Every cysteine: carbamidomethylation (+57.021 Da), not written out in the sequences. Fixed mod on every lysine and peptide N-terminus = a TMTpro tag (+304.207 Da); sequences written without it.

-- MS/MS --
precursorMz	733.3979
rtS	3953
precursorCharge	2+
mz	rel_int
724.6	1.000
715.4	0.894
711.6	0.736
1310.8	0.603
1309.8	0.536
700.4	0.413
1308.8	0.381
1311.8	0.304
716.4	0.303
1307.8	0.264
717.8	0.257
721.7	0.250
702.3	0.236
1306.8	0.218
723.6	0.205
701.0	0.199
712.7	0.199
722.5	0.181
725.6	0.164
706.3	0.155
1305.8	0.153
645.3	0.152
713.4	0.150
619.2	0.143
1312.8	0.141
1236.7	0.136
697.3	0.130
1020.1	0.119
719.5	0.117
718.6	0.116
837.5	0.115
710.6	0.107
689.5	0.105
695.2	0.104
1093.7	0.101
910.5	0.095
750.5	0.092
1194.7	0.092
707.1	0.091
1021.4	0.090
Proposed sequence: GTSSLSQQTPR (90%)
Theoretical neutral mass: 1464.7857 Da; Precursor error: -3.0 ppm; Explained intensity: 19%; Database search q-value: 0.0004; Species: Homo sapiens; Observed mass: 1464.781 Da; Order taken from the database: G1-L5, P10-R11
Marked peaks: b4-H2O = 619.2, y6 = 716.4, precursor-H2O^2+ = 724.6, b5 = 750.5, b6 = 837.5, b8 = 1093.7, b9 = 1194.7

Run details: The sample analysed here came from Homo sapiens. Conditions of this sample: strain: HEK293A; material: cells; extract: streptavidin pulldown of biotinylated proteins; multiplexed conditions: Galphaq(Q209L)-TurboID, Galphaq(wild type)-TurboID, TurboID-CaaX control. Peptides were produced with trypsin as the protease. MS2 spectra: CID, acquired on Orbitrap Fusion. Fragment masses are of low resolution, good to about 0.5 m/z.